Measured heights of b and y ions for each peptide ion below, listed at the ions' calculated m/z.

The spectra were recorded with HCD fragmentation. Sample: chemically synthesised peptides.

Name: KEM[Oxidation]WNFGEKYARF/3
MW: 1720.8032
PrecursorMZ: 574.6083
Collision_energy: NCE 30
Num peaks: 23
166.086 252 y1
258.145 58 b2
322.187 64 y2
342.695 184 y5(2+)
393.224 245 y3
405.180 61 b3
435.727 135 y7(2+)
455.200 27 b7(2+)
509.261 190 y8(2+)
556.288 999 y4
566.283 149 y9(2+)
591.260 65 b4
659.322 352 y10(2+)
684.383 467 y5
705.302 192 b5
732.840 307 y11(2+)
797.361 413 y12(2+)
813.425 168 y6
870.447 510 y7
909.392 68 b7
1017.515 153 y8
1038.435 71 b8
1131.558 100 y9

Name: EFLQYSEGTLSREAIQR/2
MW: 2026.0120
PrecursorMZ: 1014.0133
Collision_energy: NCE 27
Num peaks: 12
175.119 745 y1
277.118 397 b2
416.262 165 y3
487.299 262 y4
518.261 240 b4
565.817 999 y10(2+)
616.341 156 y5
681.324 193 b5
949.492 912 y16(2+)
1130.628 275 y10
1540.728 316 b13
1852.908 278 b16

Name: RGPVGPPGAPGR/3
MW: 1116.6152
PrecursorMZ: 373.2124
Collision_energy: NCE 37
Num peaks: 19
156.095 9 b3(2+)
165.100 22 y3(2+)
175.119 176 y1
214.130 105 b2
229.130 4 y5(2+)
232.140 27 y2
277.656 59 y6(2+)
311.183 52 b3
326.182 11 y7(2+)
329.193 167 y3
400.230 46 y4
410.251 106 b4
457.252 210 y5
467.272 999 b5
554.305 698 y6
564.325 8 b6
651.357 6 y7
708.379 7 y8
718.399 26 b8

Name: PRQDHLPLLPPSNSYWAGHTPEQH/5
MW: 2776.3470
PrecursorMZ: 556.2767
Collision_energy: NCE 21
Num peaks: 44
156.077 41 y1
284.135 8 y2
317.656 43 b5(2+)
319.847 5 b8(3+)
354.830 30 y9(3+)
357.542 8 b9(3+)
374.198 186 b6(2+)
389.893 97 b10(3+)
403.183 36 y7(2+)
409.184 28 y10(3+)
422.244 12 b11(3+)
422.725 24 b7(2+)
438.195 21 y11(3+)
438.702 90 y8(2+)
451.254 17 b12(3+)
476.209 16 y12(3+)
479.267 303 b8(2+)
489.269 7 b13(3+)
497.247 11 b4
510.231 58 y4
518.279 73 b14(3+)
531.741 483 y9(2+)
535.809 999 b9(2+)
537.571 7 y14(3+)
569.922 201 y15(3+)
584.335 68 b10(2+)
611.278 23 y5
613.273 185 y10(2+)
634.306 35 b5
656.789 156 y11(2+)
676.378 77 b12(2+)
677.662 12 y18(3+)
713.810 127 y12(2+)
733.399 75 b13(2+)
747.390 87 b6
748.337 22 y6
757.326 94 y13(2+)
776.915 78 b14(2+)
805.359 19 y7
805.853 152 y14(2+)
854.379 33 y15(2+)
858.447 32 b15(2+)
876.396 10 y8
1070.611 39 b9

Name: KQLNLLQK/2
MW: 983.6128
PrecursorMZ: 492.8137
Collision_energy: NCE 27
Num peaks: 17
147.113 974 y1
257.161 592 b2
275.171 627 y2
299.190 46 b5(2+)
308.195 6 y5(2+)
355.732 99 b6(2+)
370.245 179 b3
388.255 297 y3
419.761 232 b7(2+)
428.766 94 y7(2+)
501.340 164 y4
597.372 382 b5
615.382 307 y5
710.456 455 b6
728.466 978 y6
838.515 352 b7
856.525 999 y7

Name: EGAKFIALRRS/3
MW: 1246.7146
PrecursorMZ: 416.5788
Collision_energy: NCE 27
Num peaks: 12
106.050 21 y1
187.071 50 b2
262.151 10 y2
266.172 10 y4(2+)
301.690 72 y5(2+)
358.232 220 y6(2+)
431.767 999 y7(2+)
495.814 418 y8(2+)
531.333 294 y9(2+)
531.336 294 y4
559.843 392 y10(2+)
571.843 12 b10(2+)

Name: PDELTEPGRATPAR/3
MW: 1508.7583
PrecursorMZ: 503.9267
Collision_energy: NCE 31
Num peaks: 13
175.119 76 y1
213.087 158 b2
342.130 135 b3
343.209 10 y3
413.238 313 y8(2+)
455.214 39 b4
477.759 84 y9(2+)
515.294 20 y5
528.283 380 y10(2+)
584.825 285 y11(2+)
649.347 617 y12(2+)
668.331 10 b13(2+)
706.860 999 y13(2+)

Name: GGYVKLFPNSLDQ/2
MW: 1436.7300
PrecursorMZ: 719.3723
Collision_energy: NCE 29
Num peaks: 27
115.050 8 b2
147.076 619 y1
262.103 999 y2
278.114 335 b3
375.187 75 y3
377.182 242 b4
431.745 39 b8(2+)
462.219 67 y4
488.766 41 b9(2+)
505.277 82 b5
531.285 9 y9(2+)
532.282 116 b10(2+)
576.262 31 y5
588.824 6 b11(2+)
618.361 445 b6
646.338 10 b12(2+)
673.315 766 y6
765.429 939 b7
820.384 157 y7
862.482 36 b8
933.468 21 y8
976.525 83 b9
1061.563 106 y9
1063.557 155 b10
1160.631 55 y10
1176.641 193 b11
1291.668 165 b12

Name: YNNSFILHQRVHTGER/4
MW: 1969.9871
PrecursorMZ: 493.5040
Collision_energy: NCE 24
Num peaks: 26
175.119 18 y1
181.095 20 y3(2+)
278.114 174 b2
373.864 34 y9(3+)
392.156 19 b3
411.558 25 y10(3+)
427.733 16 y7(2+)
449.253 51 y11(3+)
462.231 27 y4
491.762 91 y8(2+)
495.246 6 b8(2+)
498.276 139 y12(3+)
503.928 7 b12(3+)
527.287 261 y13(3+)
560.292 211 y9(2+)
565.301 999 y14(3+)
599.632 24 b15(3+)
603.315 784 y15(3+)
616.834 122 y10(2+)
673.376 103 y11(2+)
698.358 6 y6
739.341 6 b6
746.910 93 y12(2+)
790.426 61 y13(2+)
847.448 6 y14(2+)
852.425 11 b7

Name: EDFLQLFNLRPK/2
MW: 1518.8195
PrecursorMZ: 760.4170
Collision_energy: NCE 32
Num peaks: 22
147.113 54 y1
244.166 224 y2
245.077 528 b2
392.145 619 b3
400.267 179 y3
444.277 15 y7(2+)
505.229 142 b4
508.306 52 y8(2+)
513.351 127 y4
564.848 93 y9(2+)
627.394 341 y5
633.288 88 b5
638.382 159 y10(2+)
695.896 36 y11(2+)
746.372 68 b6
774.462 949 y6
887.546 999 y7
893.440 13 b7
1015.605 973 y8
1128.689 254 y9
1275.757 37 y10
1276.668 145 b10

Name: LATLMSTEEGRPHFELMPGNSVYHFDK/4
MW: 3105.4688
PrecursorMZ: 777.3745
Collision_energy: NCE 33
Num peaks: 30
147.113 253 y1
185.128 624 b2
262.140 60 y2
286.176 595 b3
399.260 99 b4
409.208 245 y3
448.219 80 y7(2+)
505.241 51 y8(2+)
546.267 385 y4
582.278 814 y10(2+)
647.798 63 y11(2+)
709.330 507 y5
712.354 77 b13(2+)
785.888 81 b14(2+)
808.399 183 y6
842.395 88 y14(2+)
850.409 267 b15(2+)
895.431 195 y7
903.413 149 y23(3+)
906.951 213 b16(2+)
972.471 91 b17(2+)
1009.474 159 y8
1066.013 98 y18(2+)
1066.495 197 y9
1163.548 999 y10
1195.055 127 y20(2+)
1245.579 79 y21(2+)
1289.095 116 y22(2+)
1294.589 106 y11
1354.615 115 y23(2+)